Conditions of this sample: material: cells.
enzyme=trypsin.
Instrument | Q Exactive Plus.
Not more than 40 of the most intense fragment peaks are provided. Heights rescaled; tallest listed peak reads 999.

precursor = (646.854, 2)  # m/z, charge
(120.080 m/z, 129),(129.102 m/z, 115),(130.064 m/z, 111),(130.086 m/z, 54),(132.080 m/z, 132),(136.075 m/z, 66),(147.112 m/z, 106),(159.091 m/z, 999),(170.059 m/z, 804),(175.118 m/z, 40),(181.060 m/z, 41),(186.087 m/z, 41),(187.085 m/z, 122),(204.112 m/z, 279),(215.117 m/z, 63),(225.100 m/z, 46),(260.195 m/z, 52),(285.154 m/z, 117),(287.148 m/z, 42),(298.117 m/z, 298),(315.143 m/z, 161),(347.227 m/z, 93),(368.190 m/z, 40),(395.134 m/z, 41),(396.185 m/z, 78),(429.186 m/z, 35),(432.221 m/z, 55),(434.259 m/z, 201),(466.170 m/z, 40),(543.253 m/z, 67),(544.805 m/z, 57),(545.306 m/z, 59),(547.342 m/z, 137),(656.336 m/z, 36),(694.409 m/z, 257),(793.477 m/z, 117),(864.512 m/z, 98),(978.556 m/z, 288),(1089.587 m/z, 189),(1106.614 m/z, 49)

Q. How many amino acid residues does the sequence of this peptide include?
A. 11 amino acid residues.

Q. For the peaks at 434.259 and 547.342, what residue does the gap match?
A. Taking the difference yields 113.083, in agreement with leucine or isoleucine (L/I), residue mass 113.084.

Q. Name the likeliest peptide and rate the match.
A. WQNAVFLSSLK
Posterior probability: 0.99
Runners-up: none

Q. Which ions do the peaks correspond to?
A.
* 147.112 = y1+
* 260.195 = y2+
* 347.227 = y3+
* 434.259 = y4+
* 547.342 = y5+
* 694.409 = y6+
* 793.477 = y7+
* 864.512 = y8+
* 978.556 = y9+
* 1106.614 = y10+
* 315.143 = b2+
* 429.186 = b3+
* 129.102 = y1-H2O+
* 130.086 = y1-NH3+
* 1089.587 = y10-NH3+
* 544.805 = y10-H2O++
* 298.117 = b2-NH3+
* 287.148 = a2+
* 186.087 = internal NA
* 285.154 = internal NAV
* 432.221 = internal NAVF
* 120.080 = F immonium
* 159.091 = W immonium
* 545.306 = y10-H2O++ M+1